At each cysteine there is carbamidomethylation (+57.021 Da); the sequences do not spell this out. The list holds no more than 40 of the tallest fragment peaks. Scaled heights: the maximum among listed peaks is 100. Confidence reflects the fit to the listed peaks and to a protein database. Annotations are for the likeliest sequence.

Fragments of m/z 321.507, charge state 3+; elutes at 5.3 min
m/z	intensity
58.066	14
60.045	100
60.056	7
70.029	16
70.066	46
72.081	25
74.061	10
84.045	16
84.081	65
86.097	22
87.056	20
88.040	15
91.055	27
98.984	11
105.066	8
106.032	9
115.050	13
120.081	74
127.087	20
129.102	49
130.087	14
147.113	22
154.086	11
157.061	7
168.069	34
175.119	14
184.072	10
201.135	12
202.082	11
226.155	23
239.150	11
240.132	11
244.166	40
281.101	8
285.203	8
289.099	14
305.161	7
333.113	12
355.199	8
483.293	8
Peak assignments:
m/z 60.045: a(1)
m/z 70.066: imm(P)
m/z 74.061: y(1) 2+
m/z 84.045: imm(Q-NH3)
m/z 84.081: imm(K-NH3)
m/z 87.056: imm(N)
m/z 120.081: imm(F)
m/z 129.102: y(1)-H2O
m/z 130.087: y(1)-NH3
m/z 147.113: y(1)
m/z 184.072: b(2)-H2O
m/z 202.082: b(2)
m/z 226.155: y(2)-H2O
m/z 244.166: y(2)
m/z 483.293: y(4)-NH3
Possible peptides:
1) SNNFQKPK, 0.85
2) anything else, 0.15
Modified residues: none | Chemical formula: C42H67N13O13 | Calculated mass: 961.4981 Da | Share of listed intensity explained: 60% | Order not shown by the fragments: S1-N2, N3-K6

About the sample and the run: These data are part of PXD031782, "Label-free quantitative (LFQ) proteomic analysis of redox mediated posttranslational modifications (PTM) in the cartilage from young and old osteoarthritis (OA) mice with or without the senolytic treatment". Sample origin: Mus musculus. Recorded for this sample: strain: C57BL/6; material: knee joint cartilage; health: osteoarthritis (anterior cruciate ligament transection). Digest: trypsin. Instrument used: Q Exactive HF.